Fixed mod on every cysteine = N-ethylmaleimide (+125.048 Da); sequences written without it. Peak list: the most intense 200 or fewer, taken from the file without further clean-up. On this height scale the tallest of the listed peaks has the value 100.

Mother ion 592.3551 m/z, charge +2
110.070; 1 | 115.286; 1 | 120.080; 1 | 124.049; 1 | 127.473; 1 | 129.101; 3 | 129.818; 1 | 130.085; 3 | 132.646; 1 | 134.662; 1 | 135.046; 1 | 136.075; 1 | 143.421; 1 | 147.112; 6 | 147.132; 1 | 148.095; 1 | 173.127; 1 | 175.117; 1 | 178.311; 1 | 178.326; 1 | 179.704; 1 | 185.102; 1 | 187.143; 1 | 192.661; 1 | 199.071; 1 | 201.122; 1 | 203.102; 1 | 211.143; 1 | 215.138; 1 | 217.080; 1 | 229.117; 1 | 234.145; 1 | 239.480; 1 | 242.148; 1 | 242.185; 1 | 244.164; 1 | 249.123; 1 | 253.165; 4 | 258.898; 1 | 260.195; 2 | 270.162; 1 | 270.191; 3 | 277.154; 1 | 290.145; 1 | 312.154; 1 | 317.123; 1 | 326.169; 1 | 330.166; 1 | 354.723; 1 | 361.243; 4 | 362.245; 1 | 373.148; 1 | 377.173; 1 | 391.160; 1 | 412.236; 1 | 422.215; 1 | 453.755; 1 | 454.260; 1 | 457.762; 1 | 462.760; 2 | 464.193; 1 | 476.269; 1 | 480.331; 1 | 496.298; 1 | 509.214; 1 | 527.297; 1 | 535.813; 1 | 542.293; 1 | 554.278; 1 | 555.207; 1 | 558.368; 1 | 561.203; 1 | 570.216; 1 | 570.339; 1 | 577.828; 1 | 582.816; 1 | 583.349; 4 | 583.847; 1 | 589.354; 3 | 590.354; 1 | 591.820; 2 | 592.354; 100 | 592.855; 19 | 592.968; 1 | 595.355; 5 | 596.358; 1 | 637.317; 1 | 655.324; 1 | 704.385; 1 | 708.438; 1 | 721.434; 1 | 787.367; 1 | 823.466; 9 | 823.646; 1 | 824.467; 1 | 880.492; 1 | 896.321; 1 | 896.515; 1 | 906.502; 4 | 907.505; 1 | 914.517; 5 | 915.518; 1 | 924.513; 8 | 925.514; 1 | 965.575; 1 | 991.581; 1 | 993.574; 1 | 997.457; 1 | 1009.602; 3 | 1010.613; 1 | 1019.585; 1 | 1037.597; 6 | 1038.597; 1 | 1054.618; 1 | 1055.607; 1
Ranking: {"IRPLDIDTIK": 0.99}
Modified residues: none
Monoisotopic mass: 1182.6972 Da
Mass error: -1.3 ppm
Backbone bonds with an ion: 8 of 9
Neutral mass: 1182.696 Da
Specificity: one end was not made by the enzyme
Residues the ladder does not order: P3-L4
Explained peaks: y1-H2O (129.101), y1-NH3 (130.085), y1 (147.112), internal-TI-CO (187.143), internal-DT-H2O (199.071), internal-LD-CO (201.122), internal-PL (211.143), internal-TI (215.138), internal-DT (217.080), internal-LD (229.117), y2-H2O (242.185), b2-NH3 (253.165), y2 (260.195), b2 (270.191), internal-IDT-H2O (312.154), internal-PLD (326.169), internal-IDT (330.166), b6++ (354.723), y3 (361.243), y3 isotope (362.245), b7++ (412.236), b8-H2O++ (453.755), b8-H2O++ isotope (454.260), y8++ (457.762), b8++ (462.760), y4 (476.269), b4 (480.331), y9-NH3++ (527.297), y9++ (535.813), internal-PLDID (554.278), prec-H2O++ (583.349), prec-H2O++ isotope (583.847), y5 (589.354), y5 isotope (590.354), prec++ (592.354), prec++ isotope (592.855), b5 (595.355), b5 isotope (596.358), internal-PLDIDT (655.324), y6 (704.385), b6 (708.438), b7 (823.466), b7 isotope (824.467), a8 (896.515), b8-H2O (906.502), b8-H2O isotope (907.505), y8 (914.517), y8 isotope (915.518), b8 (924.513), b8 isotope (925.514), a9 (1009.602), a9 isotope (1010.613), b9-H2O (1019.585), b9 (1037.597), b9 isotope (1038.597)

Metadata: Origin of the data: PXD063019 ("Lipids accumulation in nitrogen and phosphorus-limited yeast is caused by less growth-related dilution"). The study covers Yarrowia lipolytica and Rhodotorula toruloides. The sample: strain: IFO0880; material: cells; method: label-free data-dependent acquisition, Orbitrap Fusion Lumos. Digestion of the proteins employed trypsin. Fragmentation mode: HCD.